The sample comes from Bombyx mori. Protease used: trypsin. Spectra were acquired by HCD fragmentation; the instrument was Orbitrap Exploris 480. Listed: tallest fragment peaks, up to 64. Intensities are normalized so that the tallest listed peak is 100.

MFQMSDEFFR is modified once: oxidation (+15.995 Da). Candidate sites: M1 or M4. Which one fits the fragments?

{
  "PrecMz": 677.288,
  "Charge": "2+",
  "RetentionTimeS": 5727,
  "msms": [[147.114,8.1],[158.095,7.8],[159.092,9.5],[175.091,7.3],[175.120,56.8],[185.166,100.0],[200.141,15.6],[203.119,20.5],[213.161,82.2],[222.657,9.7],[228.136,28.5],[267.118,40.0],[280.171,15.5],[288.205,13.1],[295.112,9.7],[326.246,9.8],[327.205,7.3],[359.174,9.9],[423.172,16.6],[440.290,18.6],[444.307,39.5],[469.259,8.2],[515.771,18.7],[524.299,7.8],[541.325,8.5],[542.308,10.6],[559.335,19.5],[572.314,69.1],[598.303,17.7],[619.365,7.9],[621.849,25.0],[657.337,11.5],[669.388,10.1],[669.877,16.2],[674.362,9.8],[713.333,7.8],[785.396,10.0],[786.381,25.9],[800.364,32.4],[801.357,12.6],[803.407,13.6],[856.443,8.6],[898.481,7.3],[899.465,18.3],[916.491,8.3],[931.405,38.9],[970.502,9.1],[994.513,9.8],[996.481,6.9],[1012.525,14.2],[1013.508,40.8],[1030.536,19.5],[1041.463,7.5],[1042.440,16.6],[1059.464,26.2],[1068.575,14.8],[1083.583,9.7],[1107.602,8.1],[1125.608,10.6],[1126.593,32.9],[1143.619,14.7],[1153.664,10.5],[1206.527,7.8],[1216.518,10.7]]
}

What is seen for b3 at 423.172, y7 at 931.405 and y8 at 1059.464 fits M1 and does not fit M4. The modified site is M1, giving M(ox)FQMSDEFFR.

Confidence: 99%
Interpreted peaks:
| m/z | ion |
|---|---|
| 158.095 | y1-NH3 |
| 175.120 | y1 |
| 267.118 | a2 |
| 295.112 | b2 |
| 359.174 | b3-CH4SO |
| 423.172 | b3 |
| 469.259 | y3 |
| 598.303 | y4 |
| 713.333 | y5 |
| 800.364 | y6 |
| 931.405 | y7 |
| 1041.463 | y8-H2O |
| 1042.440 | y8-NH3 |
| 1059.464 | y8 |
| 1206.527 | y9 |